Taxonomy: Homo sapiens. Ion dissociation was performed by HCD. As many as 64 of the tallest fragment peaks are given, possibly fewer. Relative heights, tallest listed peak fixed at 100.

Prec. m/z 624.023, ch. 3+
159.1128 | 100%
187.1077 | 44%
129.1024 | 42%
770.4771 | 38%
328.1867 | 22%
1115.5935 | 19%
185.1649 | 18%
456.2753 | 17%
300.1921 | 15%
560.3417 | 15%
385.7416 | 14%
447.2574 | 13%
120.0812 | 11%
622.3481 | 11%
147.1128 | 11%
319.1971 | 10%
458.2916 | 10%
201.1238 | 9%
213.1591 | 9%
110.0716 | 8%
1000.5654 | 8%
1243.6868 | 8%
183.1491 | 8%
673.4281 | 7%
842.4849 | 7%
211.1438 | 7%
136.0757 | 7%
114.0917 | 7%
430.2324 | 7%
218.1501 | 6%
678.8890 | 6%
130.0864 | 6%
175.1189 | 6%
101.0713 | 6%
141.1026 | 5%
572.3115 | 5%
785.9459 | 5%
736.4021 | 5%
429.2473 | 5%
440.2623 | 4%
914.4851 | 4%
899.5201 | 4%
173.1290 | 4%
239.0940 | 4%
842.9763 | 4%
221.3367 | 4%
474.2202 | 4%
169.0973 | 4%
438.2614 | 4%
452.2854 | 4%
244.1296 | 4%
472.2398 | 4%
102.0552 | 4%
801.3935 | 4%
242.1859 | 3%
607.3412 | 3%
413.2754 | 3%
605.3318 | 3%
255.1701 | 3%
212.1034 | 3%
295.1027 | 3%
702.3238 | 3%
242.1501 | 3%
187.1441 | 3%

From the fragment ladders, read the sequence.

Precursor m/z 624.023, charge 3+, neutral mass 1869.047 Da.

The y ladder begins at 19.018 (water plus a proton) and is read from the C-terminus:
y1 147.1128: +128.0950 = K
y2 218.1501: +71.0373 = A
y3 319.1971: +101.0470 = T
y4 447.2574: +128.0603 = Q
y5 560.3417: +113.0843 = L/I
y6 673.4281: +113.0864 = L/I
y7 770.4771: +97.0490 = P
y8 899.5201: +129.0430 = E
y9 1000.5654: +101.0453 = T
y10 1115.5935: +115.0281 = D
y11 1243.6868: +128.0933 = K
What is left from the last y ion to MH+: 626.37 = an unread stretch

b ladder, starting at 1.007 for a proton, read from the N-terminus:
b2 187.1077: +186.1004 = a gap that could be S + V
b3 300.1921: +113.0844 = L/I

b 300.1921 plus y 1243.6868 differs from the neutral mass plus two protons by 327.18 = an unread stretch

Sequence with mass gaps: <gap 186.1004>L<gap 327.18>KDTEPLLQTAK. Leu and Ile weigh the same, so both are written L.

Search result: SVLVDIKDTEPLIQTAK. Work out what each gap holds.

186.1004: SV, 186.100 by calculation
327.18: VDI, 327.179 by calculation
Total: 1869.046 Da calculated, 1869.047 Da from the precursor.

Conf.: very high, 99%
What each peak is:
m/z 101.0713: Imm-Q
m/z 102.0552: Imm-E
m/z 129.1024: y1-H2O
m/z 130.0864: y1-NH3
m/z 147.1128: y1
m/z 159.1128: a2
m/z 169.0973: b2-H2O
m/z 183.1491: int(PL-CO)
m/z 185.1649: int(VL-CO)
m/z 187.1077: b2
m/z 201.1238: y2-NH3
m/z 211.1438: int(PL)
m/z 213.1591: int(VL)
m/z 218.1501: y2
m/z 242.1501: int(IQ)
m/z 242.1859: int(IK)
m/z 244.1296: int(KD)
m/z 300.1921: b3
m/z 319.1971: y3
m/z 328.1867: int(LVD)
m/z 385.7416: y7++
m/z 429.2473: y4-H2O
m/z 430.2324: y4-NH3
m/z 447.2574: y4
m/z 452.2854: int(PLIQ)
m/z 472.2398: int(DIKD)
m/z 474.2202: int(KDTE)
m/z 560.3417: y5
m/z 622.3481: y11++
m/z 673.4281: y6
m/z 678.8890: y12++
m/z 736.4021: y13++
m/z 770.4771: y7
m/z 785.9459: y14++
m/z 842.4849: y15++
m/z 899.5201: y8
m/z 1000.5654: y9
m/z 1115.5935: y10
m/z 1243.6868: y11